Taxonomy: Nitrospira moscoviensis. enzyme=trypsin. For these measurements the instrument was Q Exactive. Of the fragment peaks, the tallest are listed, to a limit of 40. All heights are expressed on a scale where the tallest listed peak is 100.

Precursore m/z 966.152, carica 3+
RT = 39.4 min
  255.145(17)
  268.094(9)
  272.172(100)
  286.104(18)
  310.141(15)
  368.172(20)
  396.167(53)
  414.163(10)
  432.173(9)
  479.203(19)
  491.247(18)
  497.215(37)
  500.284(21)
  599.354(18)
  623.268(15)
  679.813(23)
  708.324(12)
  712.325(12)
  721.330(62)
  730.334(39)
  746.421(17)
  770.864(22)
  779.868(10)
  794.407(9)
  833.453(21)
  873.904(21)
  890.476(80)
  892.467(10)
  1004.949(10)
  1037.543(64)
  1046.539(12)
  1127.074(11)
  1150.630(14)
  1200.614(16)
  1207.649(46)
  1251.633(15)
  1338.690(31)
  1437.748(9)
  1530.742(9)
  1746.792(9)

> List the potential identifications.
[Gln->pyro-Glu]-QFHTFSNDRELTVMGLFGSFVVEPR
How sure: 90%

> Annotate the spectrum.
[(272.172, "y2"), (500.284, "y4"), (599.354, "y5"), (746.421, "y6"), (833.453, "y7"), (890.476, "y8"), (1037.543, "y9"), (1150.630, "y10"), (1207.649, "y11"), (1338.690, "y12"), (1437.748, "y13"), (1127.074, "y20(2+)"), (1200.614, "y21(2+)"), (396.167, "b3"), (497.215, "b4"), (623.268, "b10(2+)"), (679.813, "b11(2+)"), (730.334, "b12(2+)"), (779.868, "b13(2+)"), (1746.792, "b15"), (873.904, "b15(2+)"), (255.145, "y2-NH3"), (479.203, "b4-H2O"), (721.330, "b12-H2O(2+)"), (770.864, "b13-H2O(2+)"), (368.172, "a3")]

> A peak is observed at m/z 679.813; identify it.
What appears at m/z 679.813 is b11(2+), namely the first 11 residues (QFHTFSNDREL), charge 2+.